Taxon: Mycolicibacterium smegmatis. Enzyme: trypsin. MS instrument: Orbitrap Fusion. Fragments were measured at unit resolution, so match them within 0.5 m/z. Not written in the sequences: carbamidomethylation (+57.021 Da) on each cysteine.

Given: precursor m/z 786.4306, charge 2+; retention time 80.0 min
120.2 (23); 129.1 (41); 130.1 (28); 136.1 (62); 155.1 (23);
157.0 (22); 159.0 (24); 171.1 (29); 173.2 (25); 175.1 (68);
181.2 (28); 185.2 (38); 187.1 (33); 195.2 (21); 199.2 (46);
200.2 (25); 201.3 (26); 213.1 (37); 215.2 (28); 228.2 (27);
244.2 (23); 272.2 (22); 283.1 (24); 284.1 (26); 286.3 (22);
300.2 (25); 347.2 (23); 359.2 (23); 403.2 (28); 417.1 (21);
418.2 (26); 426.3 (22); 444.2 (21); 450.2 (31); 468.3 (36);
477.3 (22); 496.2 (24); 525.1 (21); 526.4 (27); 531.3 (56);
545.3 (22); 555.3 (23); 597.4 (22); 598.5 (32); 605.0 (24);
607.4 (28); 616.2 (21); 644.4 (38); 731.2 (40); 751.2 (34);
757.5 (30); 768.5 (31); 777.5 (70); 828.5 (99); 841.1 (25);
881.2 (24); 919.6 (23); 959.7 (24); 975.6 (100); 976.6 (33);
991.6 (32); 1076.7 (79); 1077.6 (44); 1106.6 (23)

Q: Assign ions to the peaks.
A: 175.1 y1, 347.2 y3, 418.2 y4, 531.3 y5, 644.4 y6, 757.5 y7, 828.5 y8, 975.6 y9, 1076.7 y10, 607.4 y11²⁺, 751.2 y14²⁺, 173.2 b2, 244.2 b3, 359.2 b4, 496.2 b5, 157.0 y1-H2O, 155.1 b2-H2O, 468.3 a5, 777.5 parent-H2O²⁺, 976.6 y9 M+1, 1077.6 y10 M+1

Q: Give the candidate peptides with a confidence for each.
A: ATADHTFALILAATR
Match confidence: secure, 99%